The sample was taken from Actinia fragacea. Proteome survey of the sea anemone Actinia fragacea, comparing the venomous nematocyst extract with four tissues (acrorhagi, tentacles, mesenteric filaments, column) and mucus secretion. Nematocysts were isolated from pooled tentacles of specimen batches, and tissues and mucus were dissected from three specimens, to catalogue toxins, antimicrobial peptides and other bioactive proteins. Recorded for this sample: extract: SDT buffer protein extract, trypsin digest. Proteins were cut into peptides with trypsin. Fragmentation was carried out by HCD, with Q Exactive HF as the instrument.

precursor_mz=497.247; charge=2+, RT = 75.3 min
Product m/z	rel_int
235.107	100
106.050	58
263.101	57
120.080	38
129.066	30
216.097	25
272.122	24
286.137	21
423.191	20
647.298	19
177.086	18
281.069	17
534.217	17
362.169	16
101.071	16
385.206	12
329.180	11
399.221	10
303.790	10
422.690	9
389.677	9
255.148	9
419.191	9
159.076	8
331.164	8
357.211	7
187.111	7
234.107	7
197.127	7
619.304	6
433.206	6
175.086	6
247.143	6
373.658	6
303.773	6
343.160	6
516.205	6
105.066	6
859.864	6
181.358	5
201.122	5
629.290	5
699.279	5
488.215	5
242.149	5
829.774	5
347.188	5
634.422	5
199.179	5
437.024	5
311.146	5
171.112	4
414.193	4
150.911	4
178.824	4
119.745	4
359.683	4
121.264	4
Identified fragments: y1+ = 106.050, y2+ = 177.086, y3+ = 234.107, y4+ = 347.188, b2+ = 263.101, b3+ = 362.169, b4+ = 419.191, b5+ = 534.217, b6+ = 647.298, y2-H2O+ = 159.076, y3-H2O+ = 216.097, y4-H2O+ = 329.180, b5-H2O+ = 516.205, b6-H2O+ = 629.290, a2+ = 235.107, a6+ = 619.304, int(GA-CO) = 101.071, int(GA) = 129.066, int(IG) = 171.112, int(IGA) = 242.149, int(FV) = 247.143, int(VGD) = 272.122, int(GDI) = 286.137, int(VGDI) = 385.206, int(GDII) = 399.221, F immonium = 120.080
Top hit: DFVGDIIGAS
Match confidence: secure
PTMs: none; Chemical formula: C44H68N10O16; Theoretical neutral mass: 992.4815 Da; Share of listed intensity explained: 71%; Bond coverage: 8 of 9; From protein: Endothelin-converting enzyme 1-like (LOC116294768, A0A6P8HST7); Observed mass: 992.479 Da; Cleavage: one end was not made by the enzyme; Order taken from the database: D1-F2